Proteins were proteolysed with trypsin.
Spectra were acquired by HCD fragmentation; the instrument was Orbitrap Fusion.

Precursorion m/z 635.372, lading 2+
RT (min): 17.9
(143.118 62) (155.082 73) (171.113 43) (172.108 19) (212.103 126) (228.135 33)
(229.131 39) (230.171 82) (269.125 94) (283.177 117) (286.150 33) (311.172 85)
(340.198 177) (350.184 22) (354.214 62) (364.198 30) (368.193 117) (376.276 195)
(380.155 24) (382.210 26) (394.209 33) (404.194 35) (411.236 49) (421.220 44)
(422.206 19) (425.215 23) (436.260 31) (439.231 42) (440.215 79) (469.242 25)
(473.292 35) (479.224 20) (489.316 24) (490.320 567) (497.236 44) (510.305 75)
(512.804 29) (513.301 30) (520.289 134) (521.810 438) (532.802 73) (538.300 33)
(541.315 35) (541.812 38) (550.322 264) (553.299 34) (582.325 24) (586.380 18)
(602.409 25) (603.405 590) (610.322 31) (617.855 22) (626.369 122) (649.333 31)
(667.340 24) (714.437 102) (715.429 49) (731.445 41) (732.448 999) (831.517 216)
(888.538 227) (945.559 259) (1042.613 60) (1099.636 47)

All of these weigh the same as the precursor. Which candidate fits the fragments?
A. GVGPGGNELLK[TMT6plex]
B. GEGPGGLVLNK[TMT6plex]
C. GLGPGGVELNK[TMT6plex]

C
Matched b and y ions stand at 4 for A, 4 for B and 17 for C.

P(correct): 99%
Ion assignments:
mz,ion
376.276,y1
490.320,y2
603.405,y3
732.448,y4
831.517,y5
888.538,y6
945.559,y7
1042.613,y8
521.810,y8++
1099.636,y9
550.322,y9++
171.113,b2
228.135,b3
382.210,b5
439.231,b6
538.300,b7
667.340,b8
473.292,y2-NH3
586.380,y3-NH3
714.437,y4-H2O
436.260,y6-NH3++
512.804,y8-H2O++
513.301,y8-NH3++
541.315,y9-H2O++
541.812,y9-NH3++
364.198,b5-H2O
421.220,b6-H2O
520.289,b7-H2O
649.333,b8-H2O
143.118,a2
354.214,a5
411.236,a6
510.305,a7
626.369,parent-H2O++
155.082,int GP
212.103,int GPG
269.125,int GPGG
311.172,int PGGV
440.215,int PGGVE
553.299,int PGGVEL
230.171,whole tag